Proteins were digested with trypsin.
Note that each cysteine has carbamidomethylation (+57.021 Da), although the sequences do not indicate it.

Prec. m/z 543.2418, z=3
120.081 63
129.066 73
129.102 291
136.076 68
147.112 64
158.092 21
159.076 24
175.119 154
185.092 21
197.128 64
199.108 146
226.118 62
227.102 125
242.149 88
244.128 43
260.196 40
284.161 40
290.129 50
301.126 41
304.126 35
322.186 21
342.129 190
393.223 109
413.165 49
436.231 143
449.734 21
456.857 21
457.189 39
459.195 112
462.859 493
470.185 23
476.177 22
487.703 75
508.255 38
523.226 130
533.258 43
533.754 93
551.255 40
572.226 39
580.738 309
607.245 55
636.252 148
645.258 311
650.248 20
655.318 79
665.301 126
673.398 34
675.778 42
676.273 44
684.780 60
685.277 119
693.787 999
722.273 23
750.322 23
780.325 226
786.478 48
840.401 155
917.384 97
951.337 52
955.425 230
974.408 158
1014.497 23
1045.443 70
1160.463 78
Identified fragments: 693.787 (y12 2+), 462.859 (y12 3+), 645.258 (y11 2+), 580.738 (y10 2+), 780.325 (y6), 342.129 (int PED), 974.408 (y8), 175.119 (y1), 636.252 (y11-H2O 2+), 199.108 (int PE-CO), 436.231 (y3), 523.226 (y9 2+), 665.301 (y5), 227.102 (int PE), 685.277 (y12-NH3 2+), 459.195 (y7 2+), 917.384 (y7), 242.149 (b3), 1160.463 (y10), 487.703 (y8 2+), 129.066 (b2), 1045.443 (y9), 120.081 (F immonium), 684.780 (y12-H2O 2+), 607.245 (int PEDAGH), 413.165 (int PEDA), 551.255 (y4), 572.226 (y10-NH3 2+), 750.322 (y13 2+), 470.185 (int PEDAG), 158.092 (y1-NH3), 322.186 (y2)
Proposed peptide: GALPEDAGHDNDNFR [very strong, 99%]
Monoisotopic mass: 1626.7023 Da
Matched intensity: 71%
Bond coverage: 13 of 14
Order not fixed by the main ion series: G1-A2